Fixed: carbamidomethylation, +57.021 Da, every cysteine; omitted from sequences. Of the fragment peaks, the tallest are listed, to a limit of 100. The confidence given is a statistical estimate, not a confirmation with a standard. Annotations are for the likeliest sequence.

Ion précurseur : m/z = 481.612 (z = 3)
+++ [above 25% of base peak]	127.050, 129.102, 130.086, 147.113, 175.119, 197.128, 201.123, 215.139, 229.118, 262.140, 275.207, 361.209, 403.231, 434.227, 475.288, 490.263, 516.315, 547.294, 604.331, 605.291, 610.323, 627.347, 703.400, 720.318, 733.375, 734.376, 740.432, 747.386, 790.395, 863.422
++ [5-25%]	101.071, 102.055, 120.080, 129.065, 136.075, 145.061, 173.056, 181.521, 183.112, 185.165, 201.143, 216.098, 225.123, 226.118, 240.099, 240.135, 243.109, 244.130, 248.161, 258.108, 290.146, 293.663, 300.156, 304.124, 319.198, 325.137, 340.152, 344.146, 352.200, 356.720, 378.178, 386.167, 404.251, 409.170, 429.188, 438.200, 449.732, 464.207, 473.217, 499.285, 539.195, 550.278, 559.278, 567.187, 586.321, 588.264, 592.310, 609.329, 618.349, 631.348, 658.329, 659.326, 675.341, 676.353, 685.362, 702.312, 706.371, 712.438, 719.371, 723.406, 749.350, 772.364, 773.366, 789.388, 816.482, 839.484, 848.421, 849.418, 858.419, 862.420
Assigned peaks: y1 +K = 147.113, y2 +K = 275.207, y3 +E = 404.251, y4 +A = 475.288, y5 +E = 604.331, y6 +V = 703.400, y6 2+ = 352.200, y7 +I = 816.482, b4 = 499.285, b5 +Q = 627.347, b6 +I = 740.432, y1-H2O = 129.102, y1-NH3 = 130.086, y5-H2O = 586.321, y5-H2O 2+ = 293.663, y10-H2O 2+ = 592.310, b5-H2O = 609.329, b5-NH3 = 610.323, b6-NH3 = 723.406, a6 = 712.438, internal-VEA = 300.156, internal-QEQ = 386.167, immonium Q = 101.071, immonium E = 102.055
Proposed peptide: KLQEQIVEAEKK
Confidence: 99%
PTMs: none; Elemental formula: C63H111N17O21; Protein: Uncharacterized protein (KIW84_074098, A0A9D4VSV0); Protein positions: 141-152; Taxon: Pisum sativum; Measured neutral mass: 1441.814 Da; Residues whose order the peaks leave open: K1-E4

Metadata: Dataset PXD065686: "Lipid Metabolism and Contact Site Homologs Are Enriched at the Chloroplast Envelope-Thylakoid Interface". The sample is from Lathyrus oleraceus. The study asks how lipids move from the chloroplast envelope to the thylakoid membrane, testing for direct membrane contacts. Pea chloroplast membranes were split into inner envelope and thylakoid fractions and then separated on continuous sucrose gradients. Serial gradient fractions were profiled by proteomics to find proteins enriched in an intermediate-density membrane population. enzyme=trypsin. Data acquired on Orbitrap Eclipse.